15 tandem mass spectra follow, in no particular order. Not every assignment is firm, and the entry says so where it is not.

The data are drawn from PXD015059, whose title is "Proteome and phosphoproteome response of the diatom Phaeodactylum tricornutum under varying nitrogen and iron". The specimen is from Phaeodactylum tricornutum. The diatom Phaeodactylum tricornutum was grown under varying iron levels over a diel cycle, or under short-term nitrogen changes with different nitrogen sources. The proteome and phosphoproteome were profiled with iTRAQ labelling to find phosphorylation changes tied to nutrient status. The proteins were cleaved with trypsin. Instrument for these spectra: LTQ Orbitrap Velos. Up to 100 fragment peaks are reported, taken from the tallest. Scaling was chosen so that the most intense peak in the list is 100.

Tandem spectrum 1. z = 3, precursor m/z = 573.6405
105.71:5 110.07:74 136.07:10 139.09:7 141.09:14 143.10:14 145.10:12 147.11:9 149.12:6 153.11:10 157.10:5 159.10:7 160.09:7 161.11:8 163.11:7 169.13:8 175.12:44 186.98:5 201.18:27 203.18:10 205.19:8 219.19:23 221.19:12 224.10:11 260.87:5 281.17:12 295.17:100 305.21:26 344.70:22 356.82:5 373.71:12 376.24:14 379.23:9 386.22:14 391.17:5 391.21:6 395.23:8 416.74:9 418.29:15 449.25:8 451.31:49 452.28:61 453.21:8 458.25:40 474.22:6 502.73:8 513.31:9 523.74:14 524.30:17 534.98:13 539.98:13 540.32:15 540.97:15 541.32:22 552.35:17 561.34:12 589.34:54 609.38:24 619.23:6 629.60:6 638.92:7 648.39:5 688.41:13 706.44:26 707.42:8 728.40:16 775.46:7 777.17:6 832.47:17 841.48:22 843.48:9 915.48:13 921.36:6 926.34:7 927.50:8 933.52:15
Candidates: {"[iTRAQ8plex]-FHVTGS[Phospho]PGTK[iTRAQ8plex]": "98%"}
Formula: C60[13C]14H120N19[15N]2O23P | Theoretical neutral mass: 1717.9014 Da | Bond coverage: 8 of 9 | Protein match: UDENN domain-containing protein (PTTT1_LOCUS3599, A0A8J9T554) | Location: 756-765 | Species: Phaeodactylum tricornutum
Peaks accounted for: 110.07: imm H, 295.17: b2^2+, 305.21: tag ion, 344.70: b3^2+, 386.22: b4-H2O^2+, 395.23: b4^2+, 416.74: y6-H3PO4^2+, 451.31: y1, 452.28: b1, 458.25: b6-H3PO4^2+, 540.97: parent-H3PO4^3+, 552.35: y2, 561.34: a2, 589.34: b2, 609.38: y3, 688.41: b3, 706.44: y4, 775.46: y5-H3PO4, 832.47: y6-H3PO4, 915.48: b6-H3PO4, 933.52: y7-H3PO4

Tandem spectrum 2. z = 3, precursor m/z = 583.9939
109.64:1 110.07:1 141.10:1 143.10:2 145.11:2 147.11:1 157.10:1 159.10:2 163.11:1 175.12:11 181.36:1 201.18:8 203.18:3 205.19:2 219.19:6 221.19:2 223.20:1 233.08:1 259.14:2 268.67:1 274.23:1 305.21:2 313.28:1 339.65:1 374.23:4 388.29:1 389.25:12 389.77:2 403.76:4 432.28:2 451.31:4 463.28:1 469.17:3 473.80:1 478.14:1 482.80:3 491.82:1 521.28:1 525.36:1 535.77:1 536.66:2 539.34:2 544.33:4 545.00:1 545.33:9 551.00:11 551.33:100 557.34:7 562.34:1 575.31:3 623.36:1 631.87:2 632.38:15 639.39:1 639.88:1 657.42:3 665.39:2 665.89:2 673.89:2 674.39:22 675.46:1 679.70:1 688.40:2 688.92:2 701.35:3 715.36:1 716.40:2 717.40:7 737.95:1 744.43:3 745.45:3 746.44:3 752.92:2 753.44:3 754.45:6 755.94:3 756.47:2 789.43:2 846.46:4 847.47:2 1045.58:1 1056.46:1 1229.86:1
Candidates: {"[iTRAQ8plex]-S[Phospho]K[iTRAQ8plex]GTIADLTR": "99%"}
Formula: C58[13C]14H129N20[15N]2O25P | Theoretical neutral mass: 1748.9647 Da | Bond coverage: 7 of 9 | Protein match: FAM13A-like domain-containing protein (PHATRDRAFT_44666, B7FUV2) | Location: 73-82 | Species: Phaeodactylum tricornutum
Peaks accounted for: 175.12: y1, 259.14: y2-NH3, 305.21: tag ion, 389.25: y3, 403.76: b2-H3PO4^2+, 432.28: b3-H3PO4^2+, 482.80: b4-H3PO4^2+, 539.34: b5-H3PO4^2+, 551.33: parent-H3PO4^3+, 575.31: y5, 632.38: b7-H3PO4^2+, 639.88: y9^2+, 688.40: y6, 688.92: b8-H3PO4^2+, 789.43: y7, 846.46: y8

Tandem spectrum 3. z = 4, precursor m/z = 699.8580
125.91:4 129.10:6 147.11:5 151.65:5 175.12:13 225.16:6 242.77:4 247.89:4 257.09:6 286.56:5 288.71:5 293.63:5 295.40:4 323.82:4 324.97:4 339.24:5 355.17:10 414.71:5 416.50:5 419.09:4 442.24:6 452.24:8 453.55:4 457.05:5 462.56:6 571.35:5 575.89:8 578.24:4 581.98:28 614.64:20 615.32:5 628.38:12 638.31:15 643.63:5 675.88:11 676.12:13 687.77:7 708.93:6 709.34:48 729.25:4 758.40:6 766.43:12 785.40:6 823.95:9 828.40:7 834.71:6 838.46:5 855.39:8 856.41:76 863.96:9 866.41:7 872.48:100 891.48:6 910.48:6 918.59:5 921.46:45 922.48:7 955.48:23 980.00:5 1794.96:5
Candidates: {"[iTRAQ8plex]-M[Oxidation]GEAFVPDDGK[iTRAQ8plex]DALGIT[Phospho]VTR": "50%", "[iTRAQ8plex]-M[Oxidation]GEAFVPDDGK[iTRAQ8plex]DALGITVT[Phospho]R": "50%"}
Localization is not certain.
Protein match: ABC transporter domain-containing protein (PTTT1_LOCUS159, A0A8J9TC08) | Location: 274-293 | Species: Phaeodactylum tricornutum
Peaks accounted for (best match): 175.12: y1, 452.24: b1, 571.35: y5-H3PO4, 614.64: y14^3+, 628.38: y6-H3PO4, 638.31: b3, 708.93: y11-H3PO4^2+, 709.34: b4, 766.43: y12-H3PO4^2+, 823.95: y13-H3PO4^2+, 856.41: b5, 872.48: y14-H3PO4^2+, 891.48: b6-CH4SO, 921.46: y14^2+, 955.48: b6

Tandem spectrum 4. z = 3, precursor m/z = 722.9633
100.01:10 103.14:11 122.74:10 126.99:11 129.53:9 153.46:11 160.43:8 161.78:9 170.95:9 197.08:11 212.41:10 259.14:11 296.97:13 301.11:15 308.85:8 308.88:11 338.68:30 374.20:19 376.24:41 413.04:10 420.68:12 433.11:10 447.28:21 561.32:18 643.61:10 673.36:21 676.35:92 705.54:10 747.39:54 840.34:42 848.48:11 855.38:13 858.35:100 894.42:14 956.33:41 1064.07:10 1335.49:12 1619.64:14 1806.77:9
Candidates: {"[iTRAQ8plex]-AANDAM[Oxidation]TTDPREDS[Phospho]GTD": "65%", "[iTRAQ8plex]-AANDAM[Oxidation]TTDPREDSGT[Phospho]D": "25%"}
Localization is not certain.
Protein match: Uncharacterized protein (PTTT1_LOCUS33100, A0A8J9S8S4) | Location: 122-138 | Species: Phaeodactylum tricornutum
Peaks accounted for (best match): 376.24: b1, 447.28: b2, 561.32: b3, 676.35: b4, 747.39: b5, 858.35: y8-H3PO4, 894.42: b6, 956.33: y8

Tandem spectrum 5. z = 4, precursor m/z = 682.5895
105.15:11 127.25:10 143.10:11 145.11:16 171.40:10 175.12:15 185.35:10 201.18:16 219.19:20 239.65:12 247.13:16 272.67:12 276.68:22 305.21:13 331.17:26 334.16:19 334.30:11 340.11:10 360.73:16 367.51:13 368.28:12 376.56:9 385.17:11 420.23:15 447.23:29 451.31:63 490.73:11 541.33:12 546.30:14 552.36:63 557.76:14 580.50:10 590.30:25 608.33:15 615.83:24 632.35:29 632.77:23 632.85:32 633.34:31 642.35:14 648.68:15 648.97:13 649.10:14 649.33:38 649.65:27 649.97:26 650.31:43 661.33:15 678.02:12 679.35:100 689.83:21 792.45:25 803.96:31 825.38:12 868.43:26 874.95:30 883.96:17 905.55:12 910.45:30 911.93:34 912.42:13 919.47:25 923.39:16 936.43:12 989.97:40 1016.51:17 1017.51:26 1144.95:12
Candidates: {"[iTRAQ8plex]-DTSALADDERPLM[Oxidation]SSS[Phospho]VTK[iTRAQ8plex]": "70%", "[iTRAQ8plex]-DTSALADDERPLM[Oxidation]SS[Phospho]SVTK[iTRAQ8plex]": "15%", "[iTRAQ8plex]-DTSALADDERPLM[Oxidation]S[Phospho]SSVTK[iTRAQ8plex]": "10%"}
Localization is not certain.
Protein match: Uncharacterized protein (PHATR_18693, B5Y5C9) | Location: 714-732 | Species: Phaeodactylum tricornutum
Peaks accounted for (best match): 276.68: y2^2+, 305.21: tag ion, 360.73: y4-H3PO4^2+, 420.23: b1, 451.31: y1, 552.36: y2, 590.30: b3-H2O, 608.33: b3, 661.33: b4-H2O, 679.35: b4, 689.83: b10^2+, 792.45: b5, 868.43: b13^2+, 883.96: y13-H3PO4^2+, 911.93: b14^2+, 919.47: y14-H3PO4^2+, 989.97: b16-H3PO4^2+

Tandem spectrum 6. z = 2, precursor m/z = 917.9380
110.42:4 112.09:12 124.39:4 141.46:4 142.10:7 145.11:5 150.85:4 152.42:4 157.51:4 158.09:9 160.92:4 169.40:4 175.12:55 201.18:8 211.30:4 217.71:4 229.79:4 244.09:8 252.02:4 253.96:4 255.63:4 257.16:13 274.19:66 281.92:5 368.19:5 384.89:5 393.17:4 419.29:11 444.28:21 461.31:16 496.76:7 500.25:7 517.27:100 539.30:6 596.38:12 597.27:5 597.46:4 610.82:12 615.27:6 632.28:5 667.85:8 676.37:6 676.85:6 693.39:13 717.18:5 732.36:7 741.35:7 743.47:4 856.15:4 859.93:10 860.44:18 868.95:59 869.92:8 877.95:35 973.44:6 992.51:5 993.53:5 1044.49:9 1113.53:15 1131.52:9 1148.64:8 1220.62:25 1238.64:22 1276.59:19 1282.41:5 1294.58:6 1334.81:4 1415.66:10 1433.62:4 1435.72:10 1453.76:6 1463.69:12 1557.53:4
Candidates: {"[iTRAQ8plex]-RYS[Phospho]AGGGGLDGGEVR": "99%"}
Formula: C66[13C]7H120N24[15N]O28P | Theoretical neutral mass: 1833.8677 Da | Bond coverage: 5 of 14 | Protein match: HSF-type DNA-binding domain-containing protein (PHATRDRAFT_49567, B7GB24) | Location: 285-299 | Species: Phaeodactylum tricornutum
Peaks accounted for: 112.09: imm R-NH3, 158.09: y1-NH3, 175.12: y1, 244.09: GGE internal, 257.16: y2-NH3, 274.19: y2, 461.31: b1, 496.76: b8-H3PO4^2+, 500.25: y5-NH3, 517.27: y5, 596.38: a2, 610.82: b10-H3PO4^2+, 615.27: y6-NH3, 693.39: b3-H3PO4, 732.36: b13-H3PO4^2+, 868.95: parent-H3PO4^2+, 992.51: b8-H3PO4, 1044.49: y12, 1113.53: y13-H3PO4, 1220.62: b10-H3PO4, 1276.59: y14-H3PO4

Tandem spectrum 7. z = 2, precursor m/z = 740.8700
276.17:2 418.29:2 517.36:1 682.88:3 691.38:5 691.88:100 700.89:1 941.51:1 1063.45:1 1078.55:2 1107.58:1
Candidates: {"[iTRAQ8plex]-LVYSSSPS[Phospho]TR": "75%", "[iTRAQ8plex]-LVYSSS[Phospho]PSTR": "5%", "other": "20%"}
Localization is not certain.
Peaks accounted for (best match): 276.17: y2, 418.29: b1, 517.36: b2, 691.88: parent-H3PO4^2+, 941.51: b6, 1107.58: b8-H3PO4

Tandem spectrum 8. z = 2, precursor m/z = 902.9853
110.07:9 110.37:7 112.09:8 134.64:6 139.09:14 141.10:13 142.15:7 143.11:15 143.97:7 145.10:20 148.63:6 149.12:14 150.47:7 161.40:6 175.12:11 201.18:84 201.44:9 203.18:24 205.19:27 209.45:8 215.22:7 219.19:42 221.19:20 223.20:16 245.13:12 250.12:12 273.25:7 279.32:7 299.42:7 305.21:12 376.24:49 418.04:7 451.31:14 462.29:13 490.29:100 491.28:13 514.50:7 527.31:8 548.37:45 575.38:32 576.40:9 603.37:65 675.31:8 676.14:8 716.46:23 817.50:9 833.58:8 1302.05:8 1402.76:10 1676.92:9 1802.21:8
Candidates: {"[iTRAQ8plex]-ANILTGSES[Phospho]PK[iTRAQ8plex]": "80%", "[iTRAQ8plex]-ANILTGS[Phospho]ESPK[iTRAQ8plex]": "15%"}
Localization is not certain.
Protein match: Myosin D (C6JVY6) | Location: 1086-1096 | Species: Phaeodactylum tricornutum
Peaks accounted for (best match): 305.21: tag ion, 376.24: b1, 451.31: y1, 462.29: a2, 490.29: b2, 548.37: y2, 575.38: a3, 603.37: b3, 716.46: b4, 817.50: b5

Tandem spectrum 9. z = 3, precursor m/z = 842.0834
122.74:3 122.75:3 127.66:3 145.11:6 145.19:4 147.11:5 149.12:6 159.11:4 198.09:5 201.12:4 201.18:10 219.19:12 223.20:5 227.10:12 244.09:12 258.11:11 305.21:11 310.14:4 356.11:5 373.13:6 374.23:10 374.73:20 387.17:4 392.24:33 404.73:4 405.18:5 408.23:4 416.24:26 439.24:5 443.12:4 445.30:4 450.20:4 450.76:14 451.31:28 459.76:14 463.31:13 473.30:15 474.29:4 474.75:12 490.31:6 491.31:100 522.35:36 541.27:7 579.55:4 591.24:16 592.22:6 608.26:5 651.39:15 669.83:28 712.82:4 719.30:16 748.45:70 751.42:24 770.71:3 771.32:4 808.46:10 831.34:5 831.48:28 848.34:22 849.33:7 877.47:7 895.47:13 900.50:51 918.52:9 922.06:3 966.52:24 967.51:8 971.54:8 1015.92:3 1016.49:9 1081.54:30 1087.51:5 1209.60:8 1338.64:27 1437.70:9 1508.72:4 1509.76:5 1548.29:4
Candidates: {"[iTRAQ8plex]-SVPYGSADQEVAST[Phospho]PEAK[iTRAQ8plex]": "98%"}
Formula: C92[13C]14H171N26[15N]2O40P | Theoretical neutral mass: 2523.2355 Da | Bond coverage: 15 of 17 | Protein match: Uncharacterized protein (PHATRDRAFT_42697, B7FP81) | Location: 309-326 | Species: Phaeodactylum tricornutum
Peaks accounted for: 227.10: PE internal, 244.09: DQ internal, 258.11: QE internal, 305.21: tag ion, 373.13: DQE internal, 374.73: y4^2+, 392.24: b1, 416.24: y5-H3PO4^2+, 451.31: y1, 459.76: y6-H3PO4^2+, 463.31: a2, 473.30: b2-H2O, 491.31: b2, 522.35: y2, 591.24: PYGSAD internal, 651.39: y3, 748.45: y4, 751.42: b4, 808.46: b5, 831.48: y5-H3PO4, 877.47: b6-H2O, 895.47: b6, 918.52: y6-H3PO4, 966.52: b7, 1016.49: y6, 1081.54: b8, 1087.51: y7, 1209.60: b9, 1338.64: b10, 1437.70: b11, 1508.72: b12

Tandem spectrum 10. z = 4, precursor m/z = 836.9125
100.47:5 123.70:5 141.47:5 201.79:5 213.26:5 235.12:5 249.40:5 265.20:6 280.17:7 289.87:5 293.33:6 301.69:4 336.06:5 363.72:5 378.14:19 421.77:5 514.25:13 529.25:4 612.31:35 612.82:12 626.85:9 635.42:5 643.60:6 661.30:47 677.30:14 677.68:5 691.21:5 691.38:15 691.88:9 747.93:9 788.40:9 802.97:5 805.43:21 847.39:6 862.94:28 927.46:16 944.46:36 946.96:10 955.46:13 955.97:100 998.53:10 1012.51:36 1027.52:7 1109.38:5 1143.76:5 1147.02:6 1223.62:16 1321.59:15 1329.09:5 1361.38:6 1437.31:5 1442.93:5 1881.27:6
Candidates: {"[iTRAQ8plex]-K[iTRAQ8plex]AGSNADELDDEGIPVT[Phospho]PAVMGNAER": "90%"}
Formula: C123[13C]14H227N38[15N]2O52PS | Theoretical neutral mass: 3343.6217 Da | Bond coverage: 11 of 25 | Protein match: amidophosphoribosyltransferase (PHATRDRAFT_50631, B7GER7) | Location: 218-243 | Species: Phaeodactylum tricornutum
Peaks accounted for: 378.14: PVT[Phospho] internal, 514.25: y10-H3PO4^2+, 612.31: y12-H3PO4^2+, 626.85: b7^2+, 661.30: y12^2+, 677.30: y6, 691.38: b8^2+, 747.93: b9^2+, 805.43: b10^2+, 847.39: y8, 862.94: b11^2+, 927.46: b12^2+, 944.46: y9, 946.96: b13-H2O^2+, 955.97: b13^2+, 1012.51: b14^2+, 1223.62: y12-H3PO4, 1321.59: y12

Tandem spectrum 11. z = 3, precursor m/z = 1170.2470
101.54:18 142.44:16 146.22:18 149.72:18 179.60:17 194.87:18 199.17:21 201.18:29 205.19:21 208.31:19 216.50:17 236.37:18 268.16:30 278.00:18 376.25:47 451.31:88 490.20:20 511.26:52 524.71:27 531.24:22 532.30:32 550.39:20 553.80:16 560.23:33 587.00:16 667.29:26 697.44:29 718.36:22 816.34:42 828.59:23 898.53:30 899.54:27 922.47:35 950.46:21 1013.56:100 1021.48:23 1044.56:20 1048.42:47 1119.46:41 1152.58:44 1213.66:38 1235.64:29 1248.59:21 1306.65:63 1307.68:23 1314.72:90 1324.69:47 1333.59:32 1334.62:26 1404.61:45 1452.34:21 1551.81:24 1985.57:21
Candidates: {"[iTRAQ8plex]-ASS[Phospho]GEYSALTAPFPSTGSVTTVDSNFVK[iTRAQ8plex]": "50%", "[iTRAQ8plex]-AS[Phospho]SGEYSALTAPFPSTGSVTTVDSNFVK[iTRAQ8plex]": "35%"}
Localization is not certain.
Protein match: Uncharacterized protein (PHATRDRAFT_44821, B7FVR9) | Location: 383-410 | Species: Phaeodactylum tricornutum
Peaks accounted for (best match): 376.25: b1, 451.31: y1, 532.30: b3-H3PO4, 550.39: y2, 718.36: b5-H3PO4, 816.34: b5, 898.53: y5, 1013.56: y6, 1048.42: b7-H2O, 1119.46: b8-H2O, 1152.58: b9-H3PO4, 1213.66: y8, 1314.72: y9, 1324.69: b11-H3PO4, 1333.59: b10-H2O, 1404.61: b11-H2O

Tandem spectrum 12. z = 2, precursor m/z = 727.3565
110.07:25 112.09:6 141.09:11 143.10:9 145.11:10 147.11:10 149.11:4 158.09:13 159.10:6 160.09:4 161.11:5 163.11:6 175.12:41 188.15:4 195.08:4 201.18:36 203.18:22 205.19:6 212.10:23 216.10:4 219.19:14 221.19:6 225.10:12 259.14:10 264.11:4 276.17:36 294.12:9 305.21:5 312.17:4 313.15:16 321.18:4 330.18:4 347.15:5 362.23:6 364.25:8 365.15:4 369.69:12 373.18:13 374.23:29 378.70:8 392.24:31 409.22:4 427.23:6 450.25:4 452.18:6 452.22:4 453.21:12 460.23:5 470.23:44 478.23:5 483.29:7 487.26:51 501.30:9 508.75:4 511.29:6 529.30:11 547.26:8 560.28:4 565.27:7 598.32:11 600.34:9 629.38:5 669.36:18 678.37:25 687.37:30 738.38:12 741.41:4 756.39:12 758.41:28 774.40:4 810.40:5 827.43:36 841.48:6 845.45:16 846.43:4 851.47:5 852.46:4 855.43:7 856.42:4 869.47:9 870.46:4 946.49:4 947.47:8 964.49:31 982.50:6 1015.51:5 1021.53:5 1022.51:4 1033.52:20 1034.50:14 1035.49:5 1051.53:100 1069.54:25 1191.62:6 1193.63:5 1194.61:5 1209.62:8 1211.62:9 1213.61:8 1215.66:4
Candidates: {"[iTRAQ8plex]-SHS[Phospho]ASLPNTR": "95%"}
Formula: C50[13C]7H97N19[15N]O22P | Theoretical neutral mass: 1452.7029 Da | Bond coverage: 8 of 9 | Protein match: Uncharacterized protein (PHATRDRAFT_44298, B7FTM0) | Location: 1462-1471 | Species: Phaeodactylum tricornutum
Peaks accounted for: 110.07: imm H, 112.09: imm R-NH3, 158.09: y1-NH3, 175.12: y1, 212.10: PN internal, 216.10: NT internal, 259.14: y2-NH3, 276.17: y2, 305.21: tag ion, 313.15: PNT internal, 364.25: a1, 373.18: y3-NH3, 378.70: b5-H3PO4^2+, 392.24: b1, 470.23: y4-NH3, 487.26: y4, 501.30: a2, 511.29: b2-H2O, 529.30: b2, 598.32: b3-H3PO4, 600.34: y5, 669.36: b4-H3PO4, 678.37: parent-H3PO4^2+, 687.37: y6, 756.39: b5-H3PO4, 758.41: y7, 827.43: y8-H3PO4, 869.47: b6-H3PO4, 964.49: y9-H3PO4

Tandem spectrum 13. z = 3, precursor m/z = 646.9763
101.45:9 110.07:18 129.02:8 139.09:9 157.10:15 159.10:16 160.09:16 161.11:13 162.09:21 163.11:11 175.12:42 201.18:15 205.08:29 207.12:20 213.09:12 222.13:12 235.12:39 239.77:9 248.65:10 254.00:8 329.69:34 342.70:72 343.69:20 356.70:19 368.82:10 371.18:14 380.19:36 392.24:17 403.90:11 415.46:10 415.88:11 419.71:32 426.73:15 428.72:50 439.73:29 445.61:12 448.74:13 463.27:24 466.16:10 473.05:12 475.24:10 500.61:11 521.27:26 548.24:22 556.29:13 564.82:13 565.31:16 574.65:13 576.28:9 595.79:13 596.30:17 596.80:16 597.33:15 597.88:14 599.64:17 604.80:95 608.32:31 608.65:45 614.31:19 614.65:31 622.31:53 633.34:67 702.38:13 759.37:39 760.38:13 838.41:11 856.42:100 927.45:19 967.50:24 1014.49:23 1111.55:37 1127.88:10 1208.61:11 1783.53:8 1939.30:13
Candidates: {"[iTRAQ8plex]-SATS[Phospho]PPSAPHTTSSAR": "85%", "[iTRAQ8plex]-SAT[Phospho]SPPSAPHTTSSAR": "10%"}
Localization is not certain.
Formula: C70[13C]7H128N24[15N]O31P | Theoretical neutral mass: 1937.9151 Da | Bond coverage: 11 of 15 | Protein match: Vps72/YL1 C-terminal domain-containing protein (PHATRDRAFT_44623, B7FUQ2) | Location: 538-553 | Species: Phaeodactylum tricornutum
Peaks accounted for (best match): 110.07: imm H, 175.12: y1, 207.12: PH-CO internal, 235.12: PH internal, 371.18: y7-H2O^2+, 380.19: y7^2+, 392.24: b1, 419.71: y8-H2O^2+, 428.72: y8^2+, 463.27: b2, 521.27: y5, 595.79: y12-H2O^2+, 604.80: y12^2+, 614.31: parent-H3PO4^3+, 622.31: y6, 633.34: b4-H3PO4, 759.37: y7, 838.41: y8-H2O, 856.42: y8, 927.45: y9, 1014.49: y10, 1111.55: y11, 1208.61: y12

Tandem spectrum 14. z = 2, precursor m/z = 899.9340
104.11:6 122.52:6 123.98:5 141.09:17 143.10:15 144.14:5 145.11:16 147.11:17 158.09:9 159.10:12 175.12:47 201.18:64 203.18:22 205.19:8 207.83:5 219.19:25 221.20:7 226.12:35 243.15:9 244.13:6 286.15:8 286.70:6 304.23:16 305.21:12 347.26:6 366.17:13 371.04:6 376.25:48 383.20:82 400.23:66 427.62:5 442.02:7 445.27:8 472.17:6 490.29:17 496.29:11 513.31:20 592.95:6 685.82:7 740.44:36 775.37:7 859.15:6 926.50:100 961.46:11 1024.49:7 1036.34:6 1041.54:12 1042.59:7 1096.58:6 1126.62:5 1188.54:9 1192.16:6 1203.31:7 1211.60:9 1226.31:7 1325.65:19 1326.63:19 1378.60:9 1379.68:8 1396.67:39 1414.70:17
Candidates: {"[iTRAQ8plex]-ANS[Phospho]TDGELNLPQR": "55%", "[iTRAQ8plex]-ANST[Phospho]DGELNLPQR": "45%"}
Localization is not certain.
Protein match: ubiquitinyl hydrolase 1 (PTTT1_LOCUS2059, A0A8J9X064) | Location: 206-218 | Species: Phaeodactylum tricornutum
Peaks accounted for (best match): 158.09: y1-NH3, 175.12: y1, 226.12: PQ internal, 286.15: y2-NH3, 376.25: b1, 383.20: y3-NH3, 400.23: y3, 490.29: b2, 496.29: y4-NH3, 513.31: y4, 740.44: y6, 926.50: y8, 961.46: b7-H3PO4, 1024.49: y9-NH3, 1041.54: y9, 1211.60: y11-H3PO4, 1325.65: y12-H3PO4

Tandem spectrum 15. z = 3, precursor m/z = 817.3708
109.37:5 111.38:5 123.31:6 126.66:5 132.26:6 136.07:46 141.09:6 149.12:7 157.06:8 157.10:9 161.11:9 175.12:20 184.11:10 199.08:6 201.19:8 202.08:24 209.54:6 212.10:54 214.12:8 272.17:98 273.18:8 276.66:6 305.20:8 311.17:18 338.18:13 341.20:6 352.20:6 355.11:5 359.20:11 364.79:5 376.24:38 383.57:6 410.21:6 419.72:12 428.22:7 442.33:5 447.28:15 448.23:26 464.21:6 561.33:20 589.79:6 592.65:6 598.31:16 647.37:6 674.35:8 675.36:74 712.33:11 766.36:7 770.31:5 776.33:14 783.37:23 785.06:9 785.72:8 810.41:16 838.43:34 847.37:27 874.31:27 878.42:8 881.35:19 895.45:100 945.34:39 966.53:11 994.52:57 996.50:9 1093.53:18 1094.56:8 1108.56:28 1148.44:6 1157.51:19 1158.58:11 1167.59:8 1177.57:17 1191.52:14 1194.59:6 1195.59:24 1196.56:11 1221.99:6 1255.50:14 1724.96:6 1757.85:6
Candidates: {"[iTRAQ8plex]-AANNYGVNSPNVASNM[Oxidation]SS[Phospho]PR": "55%", "[iTRAQ8plex]-AANNYGVNSPNVASNM[Oxidation]S[Phospho]SPR": "45%"}
Localization is not certain.
Protein match: Uncharacterized protein (PTTT1_LOCUS19151, A0A8J9X2U3) | Location: 588-607 | Species: Phaeodactylum tricornutum
Peaks accounted for (best match): 136.07: imm Y, 157.10: GV internal, 175.12: y1, 184.11: PN-CO internal, 202.08: NS internal, 212.10: PN internal, 214.12: VN internal, 272.17: y2, 341.20: y3-H3PO4, 376.24: b1, 428.22: y4-H3PO4, 447.28: b2, 561.33: b3, 647.37: a4, 675.36: b4, 776.33: y7-H3PO4, 838.43: b5, 847.37: y8-H3PO4, 874.31: y7, 878.42: b6-NH3, 881.35: y8-CH4SO, 895.45: b6, 945.34: y8, 994.52: b7, 1108.56: b8, 1157.51: y11-H3PO4, 1167.59: a9, 1177.57: b9-H2O, 1195.59: b9, 1255.50: y11